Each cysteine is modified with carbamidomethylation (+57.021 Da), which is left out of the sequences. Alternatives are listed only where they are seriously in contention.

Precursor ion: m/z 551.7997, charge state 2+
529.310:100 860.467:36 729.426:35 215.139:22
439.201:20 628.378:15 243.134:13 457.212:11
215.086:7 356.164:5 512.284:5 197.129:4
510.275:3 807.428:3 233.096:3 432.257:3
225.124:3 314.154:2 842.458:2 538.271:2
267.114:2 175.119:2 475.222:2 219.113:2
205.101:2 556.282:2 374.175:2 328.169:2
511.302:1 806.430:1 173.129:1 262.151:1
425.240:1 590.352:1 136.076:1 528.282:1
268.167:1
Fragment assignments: 175.119: y1 | 262.151: y2 | 432.257: y4 | 529.310: y5 | 628.378: y6 | 729.426: y7 | 860.467: y8 | 243.134: b2 | 374.175: b3 | 475.222: b4 | 511.302: y5-H2O | 512.284: y5-NH3 | 842.458: y8-H2O | 225.124: b2-H2O | 356.164: b3-H2O | 457.212: b4-H2O | 556.282: b5-H2O | 215.139: a2 | 197.129: internal-VP | 205.101: internal-MT-CO | 215.086: internal-MT-H2O | 233.096: internal-MT | 268.167: internal-PGI
Best match: ELMTVPGISR
Chance of being right: 0.99
Theoretical neutral mass: 1101.5852 Da
Share of listed intensity explained: 86%
Source protein: GMP synthase (glutamine-hydrolyzing) (LOC113499351, A0A7E5W4L0)
Residues: 679-688
Species: Trichoplusia ni
Neutral mass: 1101.585 Da
Residues the ladder does not order: E1-L2, G7-I8

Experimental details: The study covers Spodoptera frugiperda and Trichoplusia ni. Sample conditions: strain: High Five; material: cells; extract: tryptic peptides, high pH reversed-phase prefractionated; method: MaxQuant Andromeda peak list, HCD FTMS. Protein cleavage by trypsin. Processing: isotope clusters collapsed and converted to charge 1; other peaks left as measured.